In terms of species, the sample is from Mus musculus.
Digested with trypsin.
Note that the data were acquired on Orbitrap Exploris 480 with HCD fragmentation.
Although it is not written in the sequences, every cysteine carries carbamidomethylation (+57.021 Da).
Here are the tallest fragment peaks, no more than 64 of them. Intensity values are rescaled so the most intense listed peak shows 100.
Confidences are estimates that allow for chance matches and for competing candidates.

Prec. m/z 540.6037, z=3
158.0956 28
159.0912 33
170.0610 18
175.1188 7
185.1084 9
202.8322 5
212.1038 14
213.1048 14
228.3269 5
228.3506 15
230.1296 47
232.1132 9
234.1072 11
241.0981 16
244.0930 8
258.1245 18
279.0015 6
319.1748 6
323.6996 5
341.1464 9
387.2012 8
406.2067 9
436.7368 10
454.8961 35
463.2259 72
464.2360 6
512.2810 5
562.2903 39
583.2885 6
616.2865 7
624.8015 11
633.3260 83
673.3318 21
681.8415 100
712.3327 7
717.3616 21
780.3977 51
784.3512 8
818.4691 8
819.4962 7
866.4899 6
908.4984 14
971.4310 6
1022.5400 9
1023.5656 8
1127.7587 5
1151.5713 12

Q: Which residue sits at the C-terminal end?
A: It is arginine (R).

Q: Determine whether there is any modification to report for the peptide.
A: No, there is none to report.

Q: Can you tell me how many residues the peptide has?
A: Length: 15 residues.

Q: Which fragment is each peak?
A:
159.0912  imm. W
175.1188  y1
212.1038  internal PN
230.1296  a2
232.1132  y5++
244.0930  internal NE
258.1245  b2
319.1748  y3
341.1464  internal PNE
406.2067  y4
454.8961  y13+++
463.2259  y5
562.2903  y6
624.8015  y12-NH3++
633.3260  y7
673.3318  y13-NH3++
681.8415  y13++
717.3616  y14++
780.3977  y8
908.4984  y9
1022.5400  y10
1151.5713  y11

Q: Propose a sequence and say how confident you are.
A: WAPNENKFAVGSGSR
Estimated probability: 99%
Other candidates: n/a